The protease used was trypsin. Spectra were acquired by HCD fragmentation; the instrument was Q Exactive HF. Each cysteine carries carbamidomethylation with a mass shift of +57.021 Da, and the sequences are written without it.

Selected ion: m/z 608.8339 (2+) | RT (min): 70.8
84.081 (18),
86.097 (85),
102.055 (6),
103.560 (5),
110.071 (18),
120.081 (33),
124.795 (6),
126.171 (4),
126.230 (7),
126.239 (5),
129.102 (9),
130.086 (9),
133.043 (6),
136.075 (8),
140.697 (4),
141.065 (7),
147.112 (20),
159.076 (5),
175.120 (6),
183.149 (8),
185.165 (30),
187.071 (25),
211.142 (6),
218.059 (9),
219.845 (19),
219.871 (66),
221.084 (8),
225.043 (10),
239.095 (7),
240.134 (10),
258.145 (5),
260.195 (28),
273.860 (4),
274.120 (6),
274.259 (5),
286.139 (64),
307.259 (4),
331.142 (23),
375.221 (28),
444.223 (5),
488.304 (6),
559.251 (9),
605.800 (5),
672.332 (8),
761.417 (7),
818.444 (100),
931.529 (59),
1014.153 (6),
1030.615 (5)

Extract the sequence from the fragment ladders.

From precursor m/z 608.8339 and charge 2+, the neutral mass comes to 1215.653 Da.

The y series goes from the C-terminus, and its starting value is water plus a proton (19.018):
y1 147.112: +128.094 = K
y2 260.195: +113.083 = L/I
y3 375.221: +115.026 = D
y4 488.304: +113.083 = L/I
y6 761.417: +273.113 = a mass that would fit C(+57.02) + L/I, or S + W
y7 818.444: +57.027 = G
y8 931.529: +113.085 = L/I
y9 1030.615: +99.086 = V
Last y ion to MH+: 186.05 = a mass that would fit A + D, or E + G

b series read N-terminus first; origin at a proton (1.007):
b? 187.071: +186.064 = a mass that would fit W, or A + D, or E + G
b? 286.139: +99.068 = V

From these steps alone: <gap 186.064>VLG<gap 273.113>LDLK. Any L could be I.

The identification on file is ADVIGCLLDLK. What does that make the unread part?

AD weighs 186.064, for the gap of 186.064.
C[Carbamidomethyl]L weighs 273.115, for the gap of 273.113.
Calculated mass 1215.653 Da; observed 1215.653 Da.

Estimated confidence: 99%
Peaks accounted for: 84.081 imm K-NH3, 86.097 imm L/I, 129.102 y(1)-H2O, 130.086 y(1)-NH3, 133.043 imm C(cam), 147.112 y(1), 159.076 a(2), 187.071 b(2), 218.059 GC internal, 258.145 a(3), 260.195 y(2), 274.120 CL internal, 286.139 b(3), 331.142 IGC internal, 375.221 y(3), 444.223 IGCL internal, 488.304 y(4), 761.417 y(6), 818.444 y(7), 931.529 y(8), 1030.615 y(9)